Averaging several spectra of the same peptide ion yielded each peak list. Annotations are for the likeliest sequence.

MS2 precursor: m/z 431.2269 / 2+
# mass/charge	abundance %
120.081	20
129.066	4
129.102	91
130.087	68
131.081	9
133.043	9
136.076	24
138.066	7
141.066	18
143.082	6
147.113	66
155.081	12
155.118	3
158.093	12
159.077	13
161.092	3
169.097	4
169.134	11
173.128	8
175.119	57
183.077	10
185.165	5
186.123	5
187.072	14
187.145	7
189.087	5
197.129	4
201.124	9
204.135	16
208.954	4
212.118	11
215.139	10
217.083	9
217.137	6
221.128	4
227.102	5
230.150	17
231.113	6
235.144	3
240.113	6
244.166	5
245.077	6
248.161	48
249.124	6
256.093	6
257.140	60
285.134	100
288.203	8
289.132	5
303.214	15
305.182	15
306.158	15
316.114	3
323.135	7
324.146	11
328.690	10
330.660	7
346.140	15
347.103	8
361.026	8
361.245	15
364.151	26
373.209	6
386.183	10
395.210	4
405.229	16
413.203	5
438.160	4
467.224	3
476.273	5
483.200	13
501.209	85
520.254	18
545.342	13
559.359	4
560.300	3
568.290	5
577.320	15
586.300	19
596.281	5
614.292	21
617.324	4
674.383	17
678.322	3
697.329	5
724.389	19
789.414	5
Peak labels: 120.081: imm F | 129.102: y1-H2O | 130.087: y1-NH3 | 147.113: y1 | 187.145: internal IT-CO | 189.087: internal TD-CO | 197.129: internal IT-H2O | 215.139: internal IT | 217.083: internal TD | 221.128: internal FT-CO | 230.150: y2-H2O | 231.113: internal FT-H2O | 248.161: y2 | 249.124: internal FT | 257.140: a2 | 285.134: b2 | 346.140: internal FTD-H2O | 361.245: y3 | 364.151: internal FTD | 386.183: b3 | 476.273: y4 | 483.200: b4-H2O | 501.209: b4 | 577.320: y5 | 586.300: a5 | 596.281: b5-H2O | 614.292: b5 | 697.329: b6-H2O | 724.389: y6
Putative IDs:
- HFTDITK (prob. 0.99)
PTMs: none; Formula: C39H60N10O12; Monoisotopic mass: 860.4392 Da; Intensity explained: 59%; Backbone bonds with an ion: 6 of 6; Protein: Probable multidrug ABC transporter permease YbhR (ybhR, P0AFP9); Protein's organism: Escherichia coli

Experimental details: The sample material stems from Escherichia coli. Ion dissociation was performed by HCD.